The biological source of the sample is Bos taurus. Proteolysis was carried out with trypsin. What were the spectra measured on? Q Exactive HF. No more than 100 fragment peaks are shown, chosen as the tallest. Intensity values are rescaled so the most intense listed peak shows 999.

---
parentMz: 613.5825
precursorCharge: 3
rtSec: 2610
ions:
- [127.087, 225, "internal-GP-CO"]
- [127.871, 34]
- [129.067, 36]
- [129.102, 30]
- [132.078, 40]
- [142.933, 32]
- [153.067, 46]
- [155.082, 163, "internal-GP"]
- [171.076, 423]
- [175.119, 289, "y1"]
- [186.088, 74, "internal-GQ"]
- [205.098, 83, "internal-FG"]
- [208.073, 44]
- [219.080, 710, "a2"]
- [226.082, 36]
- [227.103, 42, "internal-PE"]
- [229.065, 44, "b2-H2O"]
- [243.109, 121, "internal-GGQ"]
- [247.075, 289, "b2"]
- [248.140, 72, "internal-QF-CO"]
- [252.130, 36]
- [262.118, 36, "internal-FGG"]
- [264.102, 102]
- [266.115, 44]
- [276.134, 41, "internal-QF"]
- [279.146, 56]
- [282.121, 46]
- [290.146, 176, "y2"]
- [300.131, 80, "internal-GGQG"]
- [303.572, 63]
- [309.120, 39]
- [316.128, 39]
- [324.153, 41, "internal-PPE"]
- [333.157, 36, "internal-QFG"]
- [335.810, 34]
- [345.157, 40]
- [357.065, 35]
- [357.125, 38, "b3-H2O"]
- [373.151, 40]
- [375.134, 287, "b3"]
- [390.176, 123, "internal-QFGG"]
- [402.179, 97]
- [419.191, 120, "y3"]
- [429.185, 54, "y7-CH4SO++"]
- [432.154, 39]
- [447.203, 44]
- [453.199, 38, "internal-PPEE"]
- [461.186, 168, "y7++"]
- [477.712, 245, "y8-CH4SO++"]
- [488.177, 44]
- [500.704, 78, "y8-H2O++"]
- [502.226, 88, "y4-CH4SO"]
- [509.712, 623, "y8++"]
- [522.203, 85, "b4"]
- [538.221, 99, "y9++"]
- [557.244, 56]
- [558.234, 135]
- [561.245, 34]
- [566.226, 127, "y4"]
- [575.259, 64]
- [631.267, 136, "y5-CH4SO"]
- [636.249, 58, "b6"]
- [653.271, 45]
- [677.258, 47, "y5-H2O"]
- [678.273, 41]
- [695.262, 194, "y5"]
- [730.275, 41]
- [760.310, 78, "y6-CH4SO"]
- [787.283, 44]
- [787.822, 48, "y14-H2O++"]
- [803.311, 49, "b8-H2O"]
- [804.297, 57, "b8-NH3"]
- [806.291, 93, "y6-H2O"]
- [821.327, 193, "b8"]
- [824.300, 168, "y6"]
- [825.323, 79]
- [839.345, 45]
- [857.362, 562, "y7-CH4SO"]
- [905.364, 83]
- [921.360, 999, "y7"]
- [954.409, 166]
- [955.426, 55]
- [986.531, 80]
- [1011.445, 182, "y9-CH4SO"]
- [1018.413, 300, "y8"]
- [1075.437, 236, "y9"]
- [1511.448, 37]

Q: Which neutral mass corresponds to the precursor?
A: Evaluating 3 × (m/z − 1.00728) gives 1837.726 Da.

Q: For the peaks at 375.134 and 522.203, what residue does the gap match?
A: With a residue mass of 147.068, phenylalanine (F) matches the gap of 147.069.

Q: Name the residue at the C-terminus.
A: Arginine, R.

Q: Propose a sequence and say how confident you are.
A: DMQFGGQGPPEEM(+15.99)EDR
Estimated confidence: firm
Other candidates: n/a

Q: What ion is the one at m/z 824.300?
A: For m/z 824.300, the assignment is y6: the last 6 residues (EEMEDR), charge 1+.